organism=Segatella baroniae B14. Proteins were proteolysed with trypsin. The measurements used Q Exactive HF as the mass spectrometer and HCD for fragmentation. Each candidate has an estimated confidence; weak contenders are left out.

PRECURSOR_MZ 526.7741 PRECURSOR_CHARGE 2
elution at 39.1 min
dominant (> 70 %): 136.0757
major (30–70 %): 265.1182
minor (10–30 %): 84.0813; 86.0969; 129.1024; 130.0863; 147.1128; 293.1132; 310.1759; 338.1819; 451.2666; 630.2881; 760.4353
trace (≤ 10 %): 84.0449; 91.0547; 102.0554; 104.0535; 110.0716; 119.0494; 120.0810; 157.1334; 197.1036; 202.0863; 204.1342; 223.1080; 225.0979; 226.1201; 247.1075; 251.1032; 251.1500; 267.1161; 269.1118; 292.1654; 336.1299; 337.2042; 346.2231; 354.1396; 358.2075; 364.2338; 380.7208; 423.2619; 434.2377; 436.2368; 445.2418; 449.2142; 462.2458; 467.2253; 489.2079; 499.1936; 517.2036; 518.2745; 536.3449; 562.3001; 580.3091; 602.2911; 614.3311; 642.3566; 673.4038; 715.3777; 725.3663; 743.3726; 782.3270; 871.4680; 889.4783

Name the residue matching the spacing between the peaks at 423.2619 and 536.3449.
Delta = 113.0830; match: leucine or isoleucine (L/I) (residue mass 113.0841).

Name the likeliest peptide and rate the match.
YESHLIYK
Reliability: very strong
Alternatives: -

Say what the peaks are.
84.0449 -> Imm-E-H2O, 84.0813 -> Imm-K-NH3, 86.0969 -> Imm-L/I, 102.0554 -> Imm-E, 110.0716 -> Imm-H, 129.1024 -> y1-H2O, 130.0863 -> y1-NH3, 136.0757 -> Imm-Y, 147.1128 -> y1, 197.1036 -> int(SH-CO), 225.0979 -> int(SH), 251.1500 -> int(HL), 265.1182 -> a2, 292.1654 -> y2-H2O, 293.1132 -> b2, 310.1759 -> y2, 336.1299 -> int(ESH-H2O), 337.2042 -> y5^2, 338.1819 -> int(SHL), 354.1396 -> int(ESH), 364.2338 -> int(HLI), 380.7208 -> y6^2, 423.2619 -> y3, 436.2368 -> y7-H2O^2, 445.2418 -> y7^2, 451.2666 -> int(SHLI), 467.2253 -> int(ESHL), 489.2079 -> a4, 499.1936 -> b4-H2O, 517.2036 -> b4, 536.3449 -> y4, 602.2911 -> a5, 630.2881 -> b5, 673.4038 -> y5, 715.3777 -> a6, 725.3663 -> b6-H2O, 743.3726 -> b6, 760.4353 -> y6, 871.4680 -> y7-H2O, 889.4783 -> y7

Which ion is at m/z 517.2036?
The signal at m/z 517.2036 is annotated b4: the first 4 residues (YESH), charge 1+.